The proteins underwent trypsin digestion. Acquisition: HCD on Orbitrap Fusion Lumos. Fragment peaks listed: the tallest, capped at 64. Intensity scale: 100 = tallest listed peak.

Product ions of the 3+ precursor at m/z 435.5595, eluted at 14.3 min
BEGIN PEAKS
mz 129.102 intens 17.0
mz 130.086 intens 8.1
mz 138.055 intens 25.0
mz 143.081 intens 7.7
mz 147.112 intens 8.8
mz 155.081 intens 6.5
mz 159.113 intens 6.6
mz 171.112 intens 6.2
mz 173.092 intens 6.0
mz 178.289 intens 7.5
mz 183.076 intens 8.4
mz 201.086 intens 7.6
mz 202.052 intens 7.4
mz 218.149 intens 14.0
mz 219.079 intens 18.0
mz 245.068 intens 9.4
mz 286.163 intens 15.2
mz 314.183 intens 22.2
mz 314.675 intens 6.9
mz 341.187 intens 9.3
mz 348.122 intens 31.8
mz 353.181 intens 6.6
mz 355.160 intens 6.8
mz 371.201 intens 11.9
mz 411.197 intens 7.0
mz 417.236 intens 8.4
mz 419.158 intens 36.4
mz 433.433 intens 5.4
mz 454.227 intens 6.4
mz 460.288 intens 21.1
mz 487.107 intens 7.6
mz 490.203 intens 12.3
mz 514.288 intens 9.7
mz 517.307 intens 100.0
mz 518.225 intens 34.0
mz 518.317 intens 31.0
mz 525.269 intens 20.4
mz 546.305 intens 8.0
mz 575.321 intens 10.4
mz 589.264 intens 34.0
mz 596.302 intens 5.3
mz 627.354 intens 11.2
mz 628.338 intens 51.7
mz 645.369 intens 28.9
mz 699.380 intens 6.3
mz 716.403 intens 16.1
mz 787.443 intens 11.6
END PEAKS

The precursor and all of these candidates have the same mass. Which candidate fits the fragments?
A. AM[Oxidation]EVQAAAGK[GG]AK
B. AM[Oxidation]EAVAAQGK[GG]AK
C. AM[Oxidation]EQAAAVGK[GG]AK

Select B (AM[Oxidation]EAVAAQGK[GG]AK).

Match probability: 0.99
Peak identities: y1-18 = 129.102, y1-17 = 130.086, int(AA) = 143.081, y1 = 147.112, b2-64 = 155.081, int(AV) = 171.112, int(EA-28) = 173.092, int(EA-18) = 183.076, int(EA) = 201.086, y2 = 218.149, b2 = 219.079, int(K[GG]A) = 314.183, y5-17(2+) = 314.675, b3 = 348.122, b4-64 = 355.160, int(GK[GG]A) = 371.201, b4 = 419.158, b5-64 = 454.227, y3 = 460.288, y4 = 517.307, b5 = 518.225, b6-64 = 525.269, b6 = 589.264, b7-64 = 596.302, y5-17 = 628.338, y5 = 645.369, y6-17 = 699.380, y6 = 716.403, y7 = 787.443